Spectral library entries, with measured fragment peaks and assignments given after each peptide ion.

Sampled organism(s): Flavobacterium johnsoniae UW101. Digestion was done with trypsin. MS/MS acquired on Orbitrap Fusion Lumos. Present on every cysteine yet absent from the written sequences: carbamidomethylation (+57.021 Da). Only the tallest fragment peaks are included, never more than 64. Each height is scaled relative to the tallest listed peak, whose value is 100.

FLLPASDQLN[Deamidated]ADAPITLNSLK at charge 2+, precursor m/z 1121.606
158.377[6]
169.081[7]
169.097[31] (PA internal)
169.166[7]
171.626[6]
174.675[7]
175.800[8]
183.149[11] (LP-CO internal)
189.865[7]
202.082[8] (NS internal)
203.066[7] (SD internal)
211.144[18] (LP internal)
231.585[8]
233.165[85] (a2)
233.908[8]
244.093[9] (DQ internal)
256.115[8]
256.129[34] (PAS internal)
260.172[8]
260.197[9] (y2)
261.160[100] (b2)
294.182[16] (PIT-H2O internal)
312.193[10] (PIT internal)
331.124[18] (SDQ internal)
339.166[13]
347.230[18] (y3)
353.145[10]
358.211[9]
371.157[55] (PASD internal)
372.457[10]
426.201[9]
461.272[28] (y4)
499.215[33] (PASDQ internal)
574.355[12] (y5)
575.346[9]
584.306[19]
612.300[29] (PASDQL internal)
675.403[30] (y6)
676.392[32]
709.313[10]
727.326[15]
788.486[10] (y7)
885.540[56] (y8)
886.536[60] (y8 isotope)
912.408[12]
934.986[24] (y18++)
956.578[46] (y9)
957.571[55]
983.444[11]
1054.577[11] (y10-NH3)
1071.604[26] (y10)
1072.598[38]
1142.640[32] (y11)
1143.637[45] (y11 isotope)
1256.691[10]
1257.673[74] (y12)
1370.762[41] (y13)
1481.780[15] (y14-NH3)
1613.857[13] (y15)
1636.440[12]
1700.878[11] (y16)
1785.494[9]
1868.951[12] (y18)
1869.963[17] (y18 isotope)
Estimated confidence: near certain, 98%